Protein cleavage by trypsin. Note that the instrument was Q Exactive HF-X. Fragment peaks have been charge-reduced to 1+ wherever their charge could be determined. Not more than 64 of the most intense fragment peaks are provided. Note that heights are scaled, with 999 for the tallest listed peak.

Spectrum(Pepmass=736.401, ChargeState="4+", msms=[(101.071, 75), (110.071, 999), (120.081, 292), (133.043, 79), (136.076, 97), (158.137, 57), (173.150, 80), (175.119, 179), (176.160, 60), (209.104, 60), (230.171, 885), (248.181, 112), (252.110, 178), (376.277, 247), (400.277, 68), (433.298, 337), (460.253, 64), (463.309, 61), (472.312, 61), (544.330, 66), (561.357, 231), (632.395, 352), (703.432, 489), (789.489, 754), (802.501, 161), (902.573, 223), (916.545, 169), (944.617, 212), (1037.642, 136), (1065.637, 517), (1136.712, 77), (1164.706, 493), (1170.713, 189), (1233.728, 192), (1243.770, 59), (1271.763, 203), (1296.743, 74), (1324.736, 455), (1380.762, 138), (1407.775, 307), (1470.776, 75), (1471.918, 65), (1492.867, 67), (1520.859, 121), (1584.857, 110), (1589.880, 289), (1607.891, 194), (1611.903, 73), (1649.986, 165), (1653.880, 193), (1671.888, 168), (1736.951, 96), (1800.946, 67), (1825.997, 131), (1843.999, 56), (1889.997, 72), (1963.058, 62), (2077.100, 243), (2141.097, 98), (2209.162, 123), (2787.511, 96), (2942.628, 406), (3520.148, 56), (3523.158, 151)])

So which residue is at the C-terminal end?
K, lysine.

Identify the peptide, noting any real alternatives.
(tmt)-K(tmt)SDIYVC(cam)M(ox)ISFAHNVAAQGK(tmt)
Reliability: high
Lower-ranked matches: none found

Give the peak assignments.
m/z 110.071: imm. H
m/z 230.171: whole tag
m/z 789.489: b3
m/z 1065.637: b5
m/z 1164.706: b6
m/z 703.432: y5
m/z 1324.736: b7
m/z 632.395: y4
m/z 433.298: y2
m/z 1407.775: b8-CH4SO
m/z 120.081: imm. F
m/z 376.277: y1
m/z 2077.100: b14-CH4SO
m/z 561.357: y3
m/z 902.573: b4
m/z 1607.891: b10-CH4SO
m/z 1653.880: b10-H2O
m/z 252.110: int HN
m/z 916.545: y7
m/z 1671.888: b10
m/z 802.501: y6
m/z 1037.642: a5
m/z 1825.997: b12-CH4SO
m/z 1520.859: b9-CH4SO
m/z 1584.857: b9
m/z 2141.097: b14
m/z 136.076: imm. Y
m/z 133.043: imm. C(cam)
m/z 1136.712: a6
m/z 101.071: imm. Q
m/z 1296.743: a7
m/z 1889.997: b12
m/z 1800.946: b11-H2O
m/z 544.330: y3-NH3
m/z 1963.058: b13-CH4SO
m/z 209.104: int AH

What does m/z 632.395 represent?
At m/z 632.395 the ion is y4, which denotes the last 4 residues (AQGK), charge 1+.

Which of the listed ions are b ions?
b3, b4, b5, b6, b7, b9, b10, b12 and b14.

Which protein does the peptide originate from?
Rab GDP dissociation inhibitor beta (GDI2, P50395), residues 329 to 348.

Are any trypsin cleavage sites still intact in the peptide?
Yes: after K1 (1 in all).